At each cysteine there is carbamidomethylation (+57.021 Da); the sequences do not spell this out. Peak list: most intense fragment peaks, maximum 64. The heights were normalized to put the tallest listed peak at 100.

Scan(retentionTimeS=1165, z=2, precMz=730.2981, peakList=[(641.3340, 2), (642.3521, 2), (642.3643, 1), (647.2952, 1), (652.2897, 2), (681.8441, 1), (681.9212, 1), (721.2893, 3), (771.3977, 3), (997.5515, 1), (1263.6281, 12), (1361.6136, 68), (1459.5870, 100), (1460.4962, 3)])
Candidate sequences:
1) S(+79.97)ES(+79.97)PKEPEQLR (confidence 60%)
Annotation: 642.3521 y5, 721.2893 prec-H2O²⁺, 771.3977 y6, 1459.5870 prec

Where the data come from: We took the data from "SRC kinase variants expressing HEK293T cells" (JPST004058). This one is from Homo sapiens. Experimental condition: strain: HEK293T; material: cell lysate; extract: TiO2 phosphopeptide enrichment. Digested with trypsin.